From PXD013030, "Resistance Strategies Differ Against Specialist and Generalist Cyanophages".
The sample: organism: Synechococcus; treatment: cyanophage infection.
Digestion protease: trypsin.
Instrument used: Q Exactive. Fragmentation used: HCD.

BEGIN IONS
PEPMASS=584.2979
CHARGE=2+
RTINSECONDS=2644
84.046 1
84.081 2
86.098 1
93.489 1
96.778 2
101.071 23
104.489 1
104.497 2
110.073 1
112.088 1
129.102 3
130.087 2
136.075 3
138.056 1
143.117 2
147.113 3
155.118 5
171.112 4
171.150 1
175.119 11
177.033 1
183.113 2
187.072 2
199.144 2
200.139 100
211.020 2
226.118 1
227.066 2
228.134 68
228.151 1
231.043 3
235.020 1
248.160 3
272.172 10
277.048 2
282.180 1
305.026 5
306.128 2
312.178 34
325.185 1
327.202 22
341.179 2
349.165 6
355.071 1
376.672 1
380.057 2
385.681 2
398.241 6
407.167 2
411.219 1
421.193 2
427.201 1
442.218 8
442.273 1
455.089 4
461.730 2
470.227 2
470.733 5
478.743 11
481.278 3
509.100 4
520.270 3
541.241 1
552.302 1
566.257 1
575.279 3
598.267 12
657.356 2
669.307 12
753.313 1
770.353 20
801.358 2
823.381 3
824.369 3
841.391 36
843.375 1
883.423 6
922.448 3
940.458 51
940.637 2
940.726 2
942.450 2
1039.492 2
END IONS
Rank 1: [Carbamidomethyl]-AVVATAGNDHR 0.80; something unlisted 0.20
Observed mass: 1166.581 Da
Labelled peaks:
  200.14 a2
  228.13 b2
  940.46 y9
  841.39 y8
  312.18 y2
  101.07 a1
  327.20 b3
  770.35 y7
  598.27 y5
  669.31 y6
  175.12 y1
  398.24 b4
  470.73 y9^2
  171.11 internal-VA
  922.45 y9-H2O
  481.28 b5-H2O
  824.37 y8-NH3
  823.38 y8-H2O
  520.27 y10^2
  461.73 y9-H2O^2
  143.12 internal-VA-CO
  385.68 y7^2
  199.14 internal-VV
  112.09 R-NH3 immonium
  376.67 y7-H2O^2
  427.20 y3
  110.07 H immonium
  171.15 internal-VV-CO